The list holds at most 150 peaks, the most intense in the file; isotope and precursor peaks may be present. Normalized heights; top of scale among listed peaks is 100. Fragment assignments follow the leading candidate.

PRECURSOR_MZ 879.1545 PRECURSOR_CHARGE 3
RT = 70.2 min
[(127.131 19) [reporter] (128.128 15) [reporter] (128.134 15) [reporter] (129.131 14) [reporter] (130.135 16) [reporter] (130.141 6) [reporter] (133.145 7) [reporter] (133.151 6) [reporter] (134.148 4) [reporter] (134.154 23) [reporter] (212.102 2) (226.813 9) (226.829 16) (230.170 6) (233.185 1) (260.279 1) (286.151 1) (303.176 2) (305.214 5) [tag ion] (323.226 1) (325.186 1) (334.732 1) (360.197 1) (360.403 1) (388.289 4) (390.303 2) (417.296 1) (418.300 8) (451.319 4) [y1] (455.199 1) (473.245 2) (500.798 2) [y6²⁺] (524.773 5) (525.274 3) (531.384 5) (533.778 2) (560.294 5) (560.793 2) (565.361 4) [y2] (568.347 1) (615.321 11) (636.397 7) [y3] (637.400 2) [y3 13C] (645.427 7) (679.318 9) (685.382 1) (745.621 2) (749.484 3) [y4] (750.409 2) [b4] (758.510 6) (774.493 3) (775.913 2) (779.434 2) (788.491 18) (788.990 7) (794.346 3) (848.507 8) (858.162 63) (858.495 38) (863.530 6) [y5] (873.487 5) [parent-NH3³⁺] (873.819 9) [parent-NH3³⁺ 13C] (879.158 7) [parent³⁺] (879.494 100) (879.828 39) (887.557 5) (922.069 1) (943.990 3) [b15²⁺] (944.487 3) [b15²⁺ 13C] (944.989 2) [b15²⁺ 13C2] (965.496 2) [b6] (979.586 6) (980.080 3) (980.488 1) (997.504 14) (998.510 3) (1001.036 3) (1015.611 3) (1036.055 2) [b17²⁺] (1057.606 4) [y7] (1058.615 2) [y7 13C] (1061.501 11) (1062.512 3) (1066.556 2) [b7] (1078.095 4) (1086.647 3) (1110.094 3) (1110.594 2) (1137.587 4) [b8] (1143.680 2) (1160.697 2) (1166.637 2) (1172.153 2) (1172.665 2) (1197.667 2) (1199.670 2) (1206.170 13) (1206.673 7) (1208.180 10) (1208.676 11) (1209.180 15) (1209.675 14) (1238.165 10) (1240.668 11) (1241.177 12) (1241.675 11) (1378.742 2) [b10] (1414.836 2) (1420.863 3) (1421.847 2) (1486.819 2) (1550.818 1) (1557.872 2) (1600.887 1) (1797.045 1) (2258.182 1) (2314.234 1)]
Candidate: (+304.21)-SLMNSQTALQTVGHNIANK(+304.21), fairly confident
Modifications: a TMTpro tag on the N-terminus and a TMTpro tag on K19 | Formula: C100[13C]14H193N29[15N]4O35S | Share of listed intensity explained: 25% | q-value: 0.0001 | Species: Bdellovibrio bacteriovorus

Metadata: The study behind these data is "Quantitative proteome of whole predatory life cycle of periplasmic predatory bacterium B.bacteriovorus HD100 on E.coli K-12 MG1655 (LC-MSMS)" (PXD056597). Sample origin: Bdellovibrio bacteriovorus HD100. Conditions of this sample: strain: HD100 and K-12 MG1655; material: cell pellet; genotype: wild type; medium: Ca/HEPES buffer. The protease used was trypsin. Spectra were acquired on Orbitrap Fusion Lumos.